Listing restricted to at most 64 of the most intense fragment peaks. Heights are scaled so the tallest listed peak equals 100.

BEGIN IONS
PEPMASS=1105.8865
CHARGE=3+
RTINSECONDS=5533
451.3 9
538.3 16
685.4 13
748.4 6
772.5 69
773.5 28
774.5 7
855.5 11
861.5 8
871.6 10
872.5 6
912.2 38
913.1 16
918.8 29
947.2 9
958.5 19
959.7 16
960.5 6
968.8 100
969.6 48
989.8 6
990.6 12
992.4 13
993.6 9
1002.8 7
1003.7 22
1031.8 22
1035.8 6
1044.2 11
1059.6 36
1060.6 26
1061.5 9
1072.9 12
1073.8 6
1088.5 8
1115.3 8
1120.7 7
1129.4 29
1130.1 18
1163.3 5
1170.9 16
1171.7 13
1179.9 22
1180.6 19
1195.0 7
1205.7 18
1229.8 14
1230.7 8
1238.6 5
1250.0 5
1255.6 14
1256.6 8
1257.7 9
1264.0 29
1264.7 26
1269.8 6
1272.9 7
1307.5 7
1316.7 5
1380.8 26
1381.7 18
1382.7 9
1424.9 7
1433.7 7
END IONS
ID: [TMTpro]-ADQELMTYSHDNIIC[Trioxidation]GITSVSFSK[TMTpro] [probable]
Mods: a TMTpro tag on the N-terminus, trioxidation on C15 and a TMTpro tag on K24
Share of listed intensity explained: 55%
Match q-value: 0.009
Source protein: Guanine nucleotide-binding protein G(I)/G(S)/G(T) subunit beta-1 (GNB1, P62873)
Location: 257-280
Organism: Homo sapiens
Precursor neutral mass: 3314.638 Da
Residues the ladder does not order: A1-E4, T7-H10, D11-N12
Assigned peaks: 968.8 [b14^2], 772.5 [y4], 912.2 [b13^2], 1059.6 [y7], 918.8 [y14^2], 1129.4 [b17^2], 773.5 [y4 iso1], 1380.8 [y10 or b22-18^2], 1060.6 [y7 iso1], 1179.9 [b18^2], 958.5 [y6], 538.3 [y2], 1229.8 [y9], 685.4 [y3], 992.4 [b6], 1072.9 [b16^2], 1044.2 [b15^2], 855.5 [b12^2], 871.6 [y5], 993.6 [b6 iso1], 451.3 [y1], 861.5 [b5], 1230.7 [y9 iso1], 748.4 [b4], 872.5 [y5 iso1], 1238.6 [b8-18]

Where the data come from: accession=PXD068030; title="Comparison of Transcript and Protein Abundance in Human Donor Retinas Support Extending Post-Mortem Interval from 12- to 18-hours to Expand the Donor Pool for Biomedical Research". Taxonomy: Homo sapiens. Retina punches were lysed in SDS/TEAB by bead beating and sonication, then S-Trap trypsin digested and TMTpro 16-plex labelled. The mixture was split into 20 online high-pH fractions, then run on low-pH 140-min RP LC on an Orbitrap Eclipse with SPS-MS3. The sample: material: retina (macular punch inferior to fovea); mixed in multiplex: post-mortem interval 12 h and 18 h, 7 donors; fraction: high pH fraction 29% acetonitrile. The enzyme used for digestion was trypsin. For these measurements the instrument was Orbitrap Eclipse and fragmentation was done by CID. The fragment scans are low resolution (about ±0.5 m/z).